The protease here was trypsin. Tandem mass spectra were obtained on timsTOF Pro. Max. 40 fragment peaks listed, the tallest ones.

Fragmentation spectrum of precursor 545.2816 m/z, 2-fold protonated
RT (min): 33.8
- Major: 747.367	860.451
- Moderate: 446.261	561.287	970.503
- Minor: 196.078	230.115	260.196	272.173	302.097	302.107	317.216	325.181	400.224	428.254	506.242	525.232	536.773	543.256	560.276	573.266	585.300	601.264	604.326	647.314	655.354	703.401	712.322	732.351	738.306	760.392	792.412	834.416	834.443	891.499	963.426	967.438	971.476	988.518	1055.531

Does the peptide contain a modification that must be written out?
None.

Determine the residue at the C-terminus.
It is lysine (K).

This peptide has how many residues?
9 amino acid residues.

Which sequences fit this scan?
TQLWDEGLK (confidence 99%)

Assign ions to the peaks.
230.115 = b2, 260.196 = y2, 302.097 = internal DEG, 317.216 = y3, 325.181 = b3-H2O, 428.254 = y4-H2O, 446.261 = y4, 536.773 = parent-NH3^2, 543.256 = internal QLWD, 561.287 = y5, 747.367 = y6, 860.451 = y7, 970.503 = y8-H2O, 971.476 = y8-NH3, 988.518 = y8

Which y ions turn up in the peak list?
y2, y3, y4, y5, y6, y7 and y8.

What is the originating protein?
Polyphosphate kinase (ppk1, A0A0H3C7E3), residues 128 to 136.